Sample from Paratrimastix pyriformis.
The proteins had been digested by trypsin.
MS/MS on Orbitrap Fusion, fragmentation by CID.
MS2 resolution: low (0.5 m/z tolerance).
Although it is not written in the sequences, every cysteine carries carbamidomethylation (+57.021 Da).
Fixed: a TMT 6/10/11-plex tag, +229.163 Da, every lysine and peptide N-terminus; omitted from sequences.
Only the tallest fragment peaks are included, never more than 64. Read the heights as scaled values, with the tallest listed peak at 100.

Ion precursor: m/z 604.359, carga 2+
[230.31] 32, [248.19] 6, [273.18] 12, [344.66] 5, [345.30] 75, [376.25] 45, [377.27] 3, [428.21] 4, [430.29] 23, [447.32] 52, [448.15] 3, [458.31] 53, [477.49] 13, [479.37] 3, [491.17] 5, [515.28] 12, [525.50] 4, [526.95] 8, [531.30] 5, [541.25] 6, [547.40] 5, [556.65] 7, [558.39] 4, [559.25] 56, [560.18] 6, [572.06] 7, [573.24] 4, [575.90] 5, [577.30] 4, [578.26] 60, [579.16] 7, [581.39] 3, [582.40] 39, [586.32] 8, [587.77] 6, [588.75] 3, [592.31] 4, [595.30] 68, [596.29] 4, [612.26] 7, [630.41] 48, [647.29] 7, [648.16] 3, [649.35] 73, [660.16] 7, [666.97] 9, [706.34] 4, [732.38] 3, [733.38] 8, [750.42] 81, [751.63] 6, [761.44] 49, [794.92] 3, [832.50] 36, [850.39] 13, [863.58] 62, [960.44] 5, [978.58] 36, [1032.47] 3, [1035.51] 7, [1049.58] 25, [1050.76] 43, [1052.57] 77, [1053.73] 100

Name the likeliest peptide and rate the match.
DLTAMAK (confidence 0.99)

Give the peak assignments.
b1 345.30; y1 376.25; y1 isotope 377.27; a2 or y2-17 430.29; y2 447.32; y2 isotope 448.15; b2 458.31; a3 531.30; b3-18 541.25; b3 559.25; b3 isotope 560.18; y3 578.26; y3 isotope 579.16; precursor-18^2 595.30; b4 630.41; y4 649.35; y5-18 732.38; y5 750.42; b5 761.44; b6 832.50; y6 863.58

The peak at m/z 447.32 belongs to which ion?
The peak at m/z 447.32 is the ion y2, which here means the last 2 residues (AK), charge 1+.

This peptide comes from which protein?
Small nuclear ribonucleoprotein Sm D1 (PAPYR_10527, A0ABQ8UAQ5), residues 184 to 190.

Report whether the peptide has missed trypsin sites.
No missed sites.